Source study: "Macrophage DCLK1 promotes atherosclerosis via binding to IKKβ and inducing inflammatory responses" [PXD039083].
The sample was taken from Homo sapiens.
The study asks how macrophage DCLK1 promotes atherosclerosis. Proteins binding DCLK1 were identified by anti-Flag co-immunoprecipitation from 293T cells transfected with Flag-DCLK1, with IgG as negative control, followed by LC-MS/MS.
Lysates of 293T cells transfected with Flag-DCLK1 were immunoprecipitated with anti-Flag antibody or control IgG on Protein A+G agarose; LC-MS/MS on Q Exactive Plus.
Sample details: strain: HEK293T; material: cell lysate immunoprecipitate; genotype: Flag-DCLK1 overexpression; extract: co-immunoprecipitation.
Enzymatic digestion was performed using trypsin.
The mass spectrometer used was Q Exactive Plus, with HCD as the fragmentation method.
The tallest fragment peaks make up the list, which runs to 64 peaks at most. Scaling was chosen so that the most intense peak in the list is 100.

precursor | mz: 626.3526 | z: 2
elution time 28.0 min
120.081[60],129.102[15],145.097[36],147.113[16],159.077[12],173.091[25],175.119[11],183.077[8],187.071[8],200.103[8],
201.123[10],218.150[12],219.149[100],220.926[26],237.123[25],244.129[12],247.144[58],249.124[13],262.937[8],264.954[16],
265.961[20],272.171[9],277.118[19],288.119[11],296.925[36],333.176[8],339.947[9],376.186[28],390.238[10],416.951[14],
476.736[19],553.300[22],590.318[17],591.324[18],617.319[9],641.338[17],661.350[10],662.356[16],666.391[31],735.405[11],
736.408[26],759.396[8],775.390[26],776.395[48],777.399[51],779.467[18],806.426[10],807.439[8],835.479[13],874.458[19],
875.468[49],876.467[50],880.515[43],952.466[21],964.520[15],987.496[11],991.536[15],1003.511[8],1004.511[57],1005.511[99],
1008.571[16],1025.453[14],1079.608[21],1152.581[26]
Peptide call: TAAQTLLYTAAK (99%)
Calculated mass: 1250.6871 Da | Precursor error: +2.9 ppm | Cleavages seen: 9 of 11 | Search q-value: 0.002 | Protein's organism: Homo sapiens | Measured neutral mass: 1250.691 Da | Specificity: one end was not made by the enzyme | Order not shown by the fragments: T1-A2, T9-A10
Annotation: 147.113: y1 | 218.150: y2 | 390.238: y4 | 553.300: y5 | 666.391: y6 | 779.467: y7 | 880.515: y8 | 1008.571: y9 | 1079.608: y10 | 173.091: b2 | 244.129: b3 | 129.102: y1-18 | 201.123: y2-17 | 991.536: y9-17 | 145.097: a2